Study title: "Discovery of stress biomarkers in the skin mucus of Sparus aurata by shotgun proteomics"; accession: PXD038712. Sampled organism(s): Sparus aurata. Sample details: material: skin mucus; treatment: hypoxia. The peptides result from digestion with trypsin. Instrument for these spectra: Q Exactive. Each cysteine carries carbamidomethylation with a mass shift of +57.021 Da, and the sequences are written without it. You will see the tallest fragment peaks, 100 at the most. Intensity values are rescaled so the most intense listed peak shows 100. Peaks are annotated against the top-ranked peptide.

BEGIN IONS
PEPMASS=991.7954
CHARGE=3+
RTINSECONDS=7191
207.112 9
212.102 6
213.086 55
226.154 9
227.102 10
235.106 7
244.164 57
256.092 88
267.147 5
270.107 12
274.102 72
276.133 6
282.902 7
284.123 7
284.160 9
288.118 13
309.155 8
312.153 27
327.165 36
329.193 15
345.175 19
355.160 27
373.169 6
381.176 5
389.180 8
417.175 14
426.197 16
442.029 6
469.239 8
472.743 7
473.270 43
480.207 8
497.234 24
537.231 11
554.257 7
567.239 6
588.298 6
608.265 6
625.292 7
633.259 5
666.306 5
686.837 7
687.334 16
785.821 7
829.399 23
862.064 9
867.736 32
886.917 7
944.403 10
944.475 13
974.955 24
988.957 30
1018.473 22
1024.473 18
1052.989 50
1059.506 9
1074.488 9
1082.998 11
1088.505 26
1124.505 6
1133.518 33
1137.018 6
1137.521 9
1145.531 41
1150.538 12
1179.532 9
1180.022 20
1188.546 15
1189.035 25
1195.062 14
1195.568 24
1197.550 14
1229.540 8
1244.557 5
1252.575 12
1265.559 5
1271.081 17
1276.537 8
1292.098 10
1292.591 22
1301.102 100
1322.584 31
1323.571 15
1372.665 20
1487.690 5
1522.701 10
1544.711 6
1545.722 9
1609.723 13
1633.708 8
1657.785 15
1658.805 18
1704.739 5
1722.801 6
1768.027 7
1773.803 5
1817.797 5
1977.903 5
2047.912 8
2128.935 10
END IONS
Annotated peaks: 244.164 is y2 +PK, 473.270 is y4 +TQ, 588.298 is y5 +D, 944.475 is y8 +RAE, 472.743 is y8²⁺, 1059.506 is y9 +D, 1188.546 is y10 +E, 1372.665 is y12 +AL, 686.837 is y12²⁺, 1487.690 is y13 +D, 1544.711 is y14 +G, 1657.785 is y15 +L, 829.399 is y15²⁺, 886.917 is y16²⁺ +D, 988.957 is y18²⁺ +GF, 1024.473 is y19²⁺ +A, 1052.989 is y20²⁺ +G, 1088.505 is y21²⁺ +A, 1145.531 is y22²⁺ +N, 1195.062 is y23²⁺ +V, 1252.575 is y24²⁺ +D, 1301.102 is y25²⁺ +P, 274.102 is b3 +ADS, 373.169 is b4 +V, 226.154 is y2-H2O, 1137.018 is y22-NH3²⁺, 1292.098 is y25-H2O²⁺, 256.092 is b3-H2O, 355.160 is b4-H2O, 567.239 is b6-H2O, 666.306 is b7-H2O, 345.175 is a4, 213.086 is int(PD), 276.133 is int(AGF), 284.160 is int(SVP), 309.155 is int(TQP-H2O), 312.153 is int(VPD), 327.165 is int(TQP), 426.197 is int(PDVN), 497.234 is int(PDVNA), 554.257 is int(PDVNAG), 1137.521 is y22-NH3²⁺ 13C, 1195.568 is y23²⁺ 13C, 1292.591 is y25-H2O²⁺ 13C, 1545.722 is y14 13C
Candidate: ADSVPDVNAGAGFDLGDALEDRAEDTQPK
Est. probability: 0.99
Modified residues: none; Formula: C124H193N35O50; Error: +0.3 ppm; Share of listed intensity explained: 62%; Bonds covered: 20 of 28; Protein match: Cell surface glycoprotein 1-like (si:ch211-39i22.1, A0A671Z454); Protein's organism: Sparus aurata; Order taken from the database: A1-S3, G12-F13, A18-L19, R22-E24, T26-Q27, P28-K29